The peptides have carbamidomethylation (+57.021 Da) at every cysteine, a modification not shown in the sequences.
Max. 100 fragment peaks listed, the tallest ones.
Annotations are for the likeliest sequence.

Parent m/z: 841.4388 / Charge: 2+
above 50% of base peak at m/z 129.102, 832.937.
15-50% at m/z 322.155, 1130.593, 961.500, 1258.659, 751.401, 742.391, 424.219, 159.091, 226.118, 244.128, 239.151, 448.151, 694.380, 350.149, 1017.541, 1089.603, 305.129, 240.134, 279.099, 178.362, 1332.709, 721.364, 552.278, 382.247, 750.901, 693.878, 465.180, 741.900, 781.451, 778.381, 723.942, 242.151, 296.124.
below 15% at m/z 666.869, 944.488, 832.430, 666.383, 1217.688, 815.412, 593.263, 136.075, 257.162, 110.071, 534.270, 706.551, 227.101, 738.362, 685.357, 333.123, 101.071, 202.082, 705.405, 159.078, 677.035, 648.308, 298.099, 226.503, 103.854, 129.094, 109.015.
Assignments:
296.124	y2+
424.219	y3+
552.278	y4+
961.500	y9+
1089.603	y10+
1217.688	y11+
1332.709	y12+
666.869	y12++
350.149	b2+
465.180	b3+
593.263	b4+
721.364	b5+
778.381	b6+
1130.593	b10+
1258.659	b11+
693.878	b12++
750.901	b13++
279.099	y2-NH3+
944.488	y9-NH3+
685.357	b12-NH3++
741.900	b13-H2O++
742.391	b13-NH3++
322.155	a2+
832.430	p-H2O++
832.937	p-NH3++
226.118	int. GPA
240.134	int. PAA
242.151	int. IQ
244.128	int. DK
257.162	int. QK
101.071	immonium Q
136.075	immonium Y
159.091	immonium W
694.380	b12++ iso1
Rank 1: WYDKKGPAAIQKNY
Assignment confidence: 99%
Alternatives: none in contention
Modifications: none; Formula: C79H116N20O21; Calculated monoisotopic mass: 1680.8624 Da; Precursor mass error: +0.4 ppm; Intensity explained: 62%; Bond coverage: 9 of 13; Protein match: Keratin, type I cytoskeletal 9 (KRT9, P35527); Location: 188-201; Termini: one end was not made by the enzyme; Order not shown by the fragments: W1-Y2, P7-I10

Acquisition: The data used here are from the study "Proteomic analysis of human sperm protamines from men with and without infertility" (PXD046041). Biological source: Homo sapiens. Conditions of this sample: material: sperm; extract: acid-extracted protamines, gel bands of protamine 1 and 2. The enzyme used for digestion was chymotrypsin. The mass spectrometer was Orbitrap Fusion Lumos.